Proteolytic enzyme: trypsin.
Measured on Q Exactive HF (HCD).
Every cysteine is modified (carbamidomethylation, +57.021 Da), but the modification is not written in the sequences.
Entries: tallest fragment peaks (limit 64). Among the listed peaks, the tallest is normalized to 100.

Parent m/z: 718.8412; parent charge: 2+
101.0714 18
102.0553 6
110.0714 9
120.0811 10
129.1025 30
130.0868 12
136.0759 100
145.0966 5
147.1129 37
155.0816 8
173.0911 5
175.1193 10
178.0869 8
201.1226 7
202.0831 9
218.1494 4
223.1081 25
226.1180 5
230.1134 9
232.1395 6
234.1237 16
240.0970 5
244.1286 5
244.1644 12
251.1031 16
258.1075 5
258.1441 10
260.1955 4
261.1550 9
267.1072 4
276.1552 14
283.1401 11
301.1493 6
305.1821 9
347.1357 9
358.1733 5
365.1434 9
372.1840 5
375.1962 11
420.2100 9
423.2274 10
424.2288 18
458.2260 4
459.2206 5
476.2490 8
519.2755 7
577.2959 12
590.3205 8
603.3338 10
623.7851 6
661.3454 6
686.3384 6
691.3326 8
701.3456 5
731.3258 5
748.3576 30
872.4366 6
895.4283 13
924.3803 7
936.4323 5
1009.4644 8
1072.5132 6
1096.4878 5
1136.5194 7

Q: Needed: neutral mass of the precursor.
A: Result 1435.668 Da; calc: (m/z − 1.00728) × 2.

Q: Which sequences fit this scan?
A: ATQAEM(+15.99)QAAVDSAK [confident]

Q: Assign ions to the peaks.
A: 101.0714: imm Q | 102.0553: imm E | 129.1025: y1-H2O | 130.0868: y1-NH3 | 145.0966: a2 | 147.1129: y1 | 155.0816: b2-H2O | 173.0911: b2 | 201.1226: y2-NH3 | 218.1494: y2 | 283.1401: b3-H2O | 301.1493: b3 | 305.1821: y3 | 347.1357: int. M(+15.99)QA | 372.1840: b4 | 420.2100: y4 | 519.2755: y5 | 590.3205: y6 | 623.7851: y12-H2O++ | 661.3454: y7 | 936.4323: y9 | 1136.5194: y11

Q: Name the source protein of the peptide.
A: Probable methylmalonate-semialdehyde/malonate-semialdehyde dehydrogenase [acylating], mitochondrial (alh-8, P52713, Caenorhabditis elegans), residues 64 to 77.